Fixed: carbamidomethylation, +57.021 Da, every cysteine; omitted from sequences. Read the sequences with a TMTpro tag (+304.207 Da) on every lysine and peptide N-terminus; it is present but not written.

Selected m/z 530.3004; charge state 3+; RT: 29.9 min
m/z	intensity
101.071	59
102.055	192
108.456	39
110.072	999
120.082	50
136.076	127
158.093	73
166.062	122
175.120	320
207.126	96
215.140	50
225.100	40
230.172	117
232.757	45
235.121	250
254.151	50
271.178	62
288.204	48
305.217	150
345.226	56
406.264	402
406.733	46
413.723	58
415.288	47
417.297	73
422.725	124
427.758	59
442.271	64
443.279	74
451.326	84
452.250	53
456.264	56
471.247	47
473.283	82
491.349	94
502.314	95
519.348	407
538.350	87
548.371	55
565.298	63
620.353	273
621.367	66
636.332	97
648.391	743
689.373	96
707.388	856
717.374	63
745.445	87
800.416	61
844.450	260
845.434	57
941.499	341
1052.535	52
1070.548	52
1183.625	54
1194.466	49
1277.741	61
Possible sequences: {"TIEPHSFQGLR": "very high, 99%"}
Modifications: only the fixed ones; Theoretical neutral mass: 1587.8694 Da; Backbone bonds with an ion: 10 of 10; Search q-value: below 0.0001; Taxon: Mus musculus; Observed mass: 1587.879 Da
Marked peaks:
y1: 175.120
y2: 288.204
y3: 345.226
y4: 473.283
y5: 620.353
y6: 707.388
y7: 844.450
y7^2+: 422.725
y8: 941.499
y9: 1070.548
y10: 1183.625
b1: 406.264
b2: 519.348
b3: 648.391
b4: 745.445
y1-NH3: 158.093
y2-NH3: 271.178
y6-H2O: 689.373
y7-H2O^2+: 413.723
y9-H2O: 1052.535
a2: 491.349
int PH-CO: 207.126
int HS: 225.100
int PH: 235.121
Imm-Q: 101.071
Imm-E: 102.055
Imm-H: 110.072
Imm-F: 120.082
cleaved tag: 305.217

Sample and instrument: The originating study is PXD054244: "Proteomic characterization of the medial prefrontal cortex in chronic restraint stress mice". Material from Mus musculus was analysed. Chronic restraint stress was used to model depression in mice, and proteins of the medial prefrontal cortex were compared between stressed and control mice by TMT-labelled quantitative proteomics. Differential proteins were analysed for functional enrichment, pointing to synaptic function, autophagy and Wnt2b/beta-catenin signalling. Conditions of this sample: material: medial prefrontal cortex. Proteins were cut into peptides with trypsin. The spectra were recorded on Orbitrap Fusion Lumos.